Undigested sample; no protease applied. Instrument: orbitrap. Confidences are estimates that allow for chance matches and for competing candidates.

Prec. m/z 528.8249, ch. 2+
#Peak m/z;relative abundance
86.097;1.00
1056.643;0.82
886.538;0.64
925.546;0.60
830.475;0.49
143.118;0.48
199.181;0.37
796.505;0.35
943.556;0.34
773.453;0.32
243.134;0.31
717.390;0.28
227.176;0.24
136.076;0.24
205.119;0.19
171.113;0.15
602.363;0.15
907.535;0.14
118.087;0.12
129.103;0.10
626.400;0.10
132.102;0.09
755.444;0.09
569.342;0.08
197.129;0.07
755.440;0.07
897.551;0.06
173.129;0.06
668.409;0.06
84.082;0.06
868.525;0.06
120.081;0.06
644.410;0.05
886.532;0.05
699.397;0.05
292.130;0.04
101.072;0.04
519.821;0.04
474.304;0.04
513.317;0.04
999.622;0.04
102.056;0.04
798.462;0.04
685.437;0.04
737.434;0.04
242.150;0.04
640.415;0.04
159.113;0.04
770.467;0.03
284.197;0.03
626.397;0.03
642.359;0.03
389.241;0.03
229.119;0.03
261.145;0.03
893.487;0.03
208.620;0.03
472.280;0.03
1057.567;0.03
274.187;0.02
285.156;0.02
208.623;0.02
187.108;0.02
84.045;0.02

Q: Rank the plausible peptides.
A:
1) GLLERVKEL (confidence 99%)

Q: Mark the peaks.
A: 84.045 is imm(E-H2O), 84.082 is imm(K-NH3), 86.097 is imm(L/I), 102.056 is imm(E), 132.102 is y1, 143.118 is a2, 171.113 is b2, 199.181 is int LL-CO, 227.176 is int LL, 243.134 is y2-H2O, 261.145 is y2, 284.197 is b3, 389.241 is y3, 513.317 is int ERVK, 519.821 is precursor-H2O++, 569.342 is b5, 626.397 is y5-H2O, 640.415 is a6, 644.410 is y5, 668.409 is b6, 755.440 is y6-H2O, 773.453 is y6, 796.505 is b7, 868.525 is y7-H2O, 886.538 is y7, 897.551 is a8, 907.535 is b8-H2O, 925.546 is b8, 999.622 is y8, 1056.643 is precursor

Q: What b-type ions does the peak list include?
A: b2, b3, b5, b6, b7 and b8.

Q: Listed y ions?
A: y1, y2, y3, y5, y6, y7 and y8.

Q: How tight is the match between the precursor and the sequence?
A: Referenced to the computed m/z of 528.8242, the error is +1.3 ppm.